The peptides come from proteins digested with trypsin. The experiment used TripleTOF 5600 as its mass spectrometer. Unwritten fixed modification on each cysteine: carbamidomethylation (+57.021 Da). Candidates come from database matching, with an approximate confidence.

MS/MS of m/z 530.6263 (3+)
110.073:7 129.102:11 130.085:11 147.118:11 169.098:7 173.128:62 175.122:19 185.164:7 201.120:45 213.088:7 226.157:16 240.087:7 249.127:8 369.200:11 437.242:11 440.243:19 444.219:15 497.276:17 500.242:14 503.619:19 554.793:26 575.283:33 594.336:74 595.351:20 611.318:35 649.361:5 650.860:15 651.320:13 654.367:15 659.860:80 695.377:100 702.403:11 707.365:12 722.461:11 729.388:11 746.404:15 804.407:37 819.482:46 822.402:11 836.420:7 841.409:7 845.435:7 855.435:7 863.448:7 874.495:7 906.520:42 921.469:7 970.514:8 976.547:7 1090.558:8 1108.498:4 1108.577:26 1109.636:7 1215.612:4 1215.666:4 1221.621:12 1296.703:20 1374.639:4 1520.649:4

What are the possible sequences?
TVAPISDSPKPPPQR [0.99]

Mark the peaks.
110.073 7 unknown
129.102 11 unknown
130.085 11 unknown
147.118 11 unknown
169.098 7 AP internal
173.128 62 a2
175.122 19 y1
185.164 7 unknown
201.120 45 b2
213.088 7 unknown
226.157 16 PK internal
240.087 7 unknown
249.127 8 unknown
369.200 11 unknown
437.242 11 unknown
440.243 19 y12(3+)
444.219 15 unknown
497.276 17 y4
500.242 14 unknown
503.619 19 unknown
554.793 26 y10(2+)
575.283 33 unknown
594.336 74 y5
595.351 20 unknown
611.318 35 unknown
649.361 5 unknown
650.860 15 y12-H2O(2+)
651.320 13 unknown
654.367 15 unknown
659.860 80 y12(2+)
695.377 100 y13(2+)
702.403 11 unknown
707.365 12 unknown
722.461 11 unknown
729.388 11 unknown
746.404 15 unknown
804.407 37 unknown
819.482 46 y7
822.402 11 unknown
836.420 7 unknown
841.409 7 unknown
845.435 7 unknown
855.435 7 unknown
863.448 7 unknown
874.495 7 unknown
906.520 42 y8
921.469 7 unknown
970.514 8 unknown
976.547 7 unknown
1090.558 8 y10-H2O
1108.498 4 unknown
1108.577 26 y10
1109.636 7 unknown
1215.612 4 unknown
1215.666 4 unknown
1221.621 12 unknown
1296.703 20 unknown
1374.639 4 unknown
1520.649 4 unknown